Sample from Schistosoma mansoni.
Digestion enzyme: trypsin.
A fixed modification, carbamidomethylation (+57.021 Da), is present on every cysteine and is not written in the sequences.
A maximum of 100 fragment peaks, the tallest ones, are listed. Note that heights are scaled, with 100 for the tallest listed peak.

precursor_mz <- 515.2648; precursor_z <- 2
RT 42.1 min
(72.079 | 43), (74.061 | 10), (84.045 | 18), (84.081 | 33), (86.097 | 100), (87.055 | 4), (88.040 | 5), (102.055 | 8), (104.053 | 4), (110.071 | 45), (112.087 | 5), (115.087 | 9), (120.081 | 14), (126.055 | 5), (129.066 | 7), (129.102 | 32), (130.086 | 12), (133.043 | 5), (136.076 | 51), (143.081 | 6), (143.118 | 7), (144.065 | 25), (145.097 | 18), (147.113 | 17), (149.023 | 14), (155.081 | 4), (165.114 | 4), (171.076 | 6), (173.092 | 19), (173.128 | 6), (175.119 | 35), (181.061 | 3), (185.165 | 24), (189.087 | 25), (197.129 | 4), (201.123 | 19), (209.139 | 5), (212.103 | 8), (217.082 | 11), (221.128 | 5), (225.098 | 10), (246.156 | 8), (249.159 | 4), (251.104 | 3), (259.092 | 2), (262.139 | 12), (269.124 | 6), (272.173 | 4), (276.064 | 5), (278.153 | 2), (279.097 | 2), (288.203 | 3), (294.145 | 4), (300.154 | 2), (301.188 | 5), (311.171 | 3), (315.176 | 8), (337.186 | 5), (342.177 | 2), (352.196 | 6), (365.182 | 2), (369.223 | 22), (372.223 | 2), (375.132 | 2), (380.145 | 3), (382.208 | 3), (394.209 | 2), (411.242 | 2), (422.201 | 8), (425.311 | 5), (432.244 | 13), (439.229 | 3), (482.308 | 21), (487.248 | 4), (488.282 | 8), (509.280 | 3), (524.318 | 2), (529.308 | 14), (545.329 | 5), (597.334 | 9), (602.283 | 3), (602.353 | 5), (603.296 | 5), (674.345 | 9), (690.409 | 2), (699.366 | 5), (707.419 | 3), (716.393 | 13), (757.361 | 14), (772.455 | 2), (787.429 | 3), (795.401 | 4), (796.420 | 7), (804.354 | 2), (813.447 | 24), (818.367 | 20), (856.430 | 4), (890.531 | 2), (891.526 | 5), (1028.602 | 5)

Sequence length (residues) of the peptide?
10 residues in total.

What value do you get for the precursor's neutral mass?
The neutral mass is 1028.515 Da, from (m/z − 1.00728) × 2.

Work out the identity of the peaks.
147.113  y1
262.139  y2
432.244  y4
545.329  y5
602.353  y6
716.393  y7
813.447  y8
217.082  b2
129.102  y1-H2O
130.086  y1-NH3
699.366  y7-NH3
796.420  y8-NH3
88.040  a1
189.087  a2
269.124  int(PNG)
342.177  int(NGLG)
382.208  int(PNGL)
439.229  int(PNGLG)
74.061  T immonium
84.081  K-NH3 immonium
86.097  L/I immonium
87.055  N immonium

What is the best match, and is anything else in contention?
1) DTPNGLGIDK (0.99)

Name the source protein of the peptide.
ATP-dependent 6-phosphofructokinase (PFK, Q27778), residues 480 to 489; it is shared, with other genes numbering 2.